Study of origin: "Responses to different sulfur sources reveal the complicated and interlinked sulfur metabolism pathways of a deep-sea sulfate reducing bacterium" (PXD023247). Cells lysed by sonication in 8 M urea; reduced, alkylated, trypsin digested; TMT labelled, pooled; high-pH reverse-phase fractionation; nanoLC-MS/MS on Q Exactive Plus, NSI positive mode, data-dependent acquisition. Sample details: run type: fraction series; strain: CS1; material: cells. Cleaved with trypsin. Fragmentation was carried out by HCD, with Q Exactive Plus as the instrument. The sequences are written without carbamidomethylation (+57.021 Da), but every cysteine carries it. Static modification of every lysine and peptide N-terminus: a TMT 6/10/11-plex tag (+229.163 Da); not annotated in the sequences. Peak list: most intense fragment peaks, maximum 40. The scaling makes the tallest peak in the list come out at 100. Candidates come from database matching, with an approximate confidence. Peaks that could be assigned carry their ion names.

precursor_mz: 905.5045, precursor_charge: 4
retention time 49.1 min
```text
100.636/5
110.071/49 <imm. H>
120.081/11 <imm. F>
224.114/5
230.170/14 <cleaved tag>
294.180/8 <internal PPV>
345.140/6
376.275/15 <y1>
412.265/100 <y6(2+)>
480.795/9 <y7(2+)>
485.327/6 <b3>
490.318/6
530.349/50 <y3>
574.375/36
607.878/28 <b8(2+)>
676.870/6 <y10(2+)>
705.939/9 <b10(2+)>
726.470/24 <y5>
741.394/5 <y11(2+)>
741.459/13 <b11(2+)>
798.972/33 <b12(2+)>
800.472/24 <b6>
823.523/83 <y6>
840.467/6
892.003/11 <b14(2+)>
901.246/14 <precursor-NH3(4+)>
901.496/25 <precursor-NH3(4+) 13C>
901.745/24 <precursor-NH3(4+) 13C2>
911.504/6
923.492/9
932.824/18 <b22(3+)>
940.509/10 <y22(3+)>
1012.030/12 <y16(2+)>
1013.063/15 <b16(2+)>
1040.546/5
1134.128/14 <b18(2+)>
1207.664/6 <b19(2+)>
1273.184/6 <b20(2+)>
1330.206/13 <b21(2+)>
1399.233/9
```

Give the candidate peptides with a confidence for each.
GVVLSDGKPVAN[Deamidated]ADLEIEFMNHPPVPGK - 0.99

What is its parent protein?
DUF4198 domain-containing protein (DQK91_18590, A0A6P1ZCS2), residues 175 to 202.

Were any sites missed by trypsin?
It has none.

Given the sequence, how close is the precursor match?
Using the theoretical m/z of 905.5007, one obtains an error of +4.2 ppm.

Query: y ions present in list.
y1, y3, y5, y6, y7, y10, y11, y16 and y22.